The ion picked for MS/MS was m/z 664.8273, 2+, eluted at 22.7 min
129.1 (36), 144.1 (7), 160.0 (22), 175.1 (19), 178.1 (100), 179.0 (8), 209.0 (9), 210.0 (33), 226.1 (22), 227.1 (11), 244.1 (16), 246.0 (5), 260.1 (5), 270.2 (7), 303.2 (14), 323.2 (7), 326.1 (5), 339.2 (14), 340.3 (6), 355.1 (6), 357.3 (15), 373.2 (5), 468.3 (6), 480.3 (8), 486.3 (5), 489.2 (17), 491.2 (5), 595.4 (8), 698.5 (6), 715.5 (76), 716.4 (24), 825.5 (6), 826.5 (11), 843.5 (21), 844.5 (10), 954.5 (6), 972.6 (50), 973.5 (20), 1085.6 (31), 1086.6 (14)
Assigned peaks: 175.1: y1+ | 303.2: y2+ | 489.2: y4+ | 715.5: y6+ | 843.5: y7+ | 972.6: y8+ | 1085.6: y9+ | 244.1: b2+ | 357.3: b3+ | 486.3: b4+ | 698.5: y6-NH3+ | 825.5: y7-H2O+ | 826.5: y7-NH3+ | 954.5: y8-H2O+ | 226.1: b2-H2O+ | 339.2: b3-H2O+ | 468.3: b4-H2O+ | 716.4: y6+ M+1 | 844.5: y7+ M+1 | 973.5: y8+ M+1 | 1086.6: y9+ M+1
Putative peptide: DKLEQPEGEQR
Match probability: 99%
Monoisotopic mass: 1327.6368 Da | Error: +2.4 ppm | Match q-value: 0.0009 | Measured neutral mass: 1327.640 Da | Order not fixed by the main ion series: D1-K2, P6-E7, G8-E9

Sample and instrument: The proteins had been digested by trypsin. MS/MS fragmentation: HCD. Fragment tolerance: 0.5 m/z.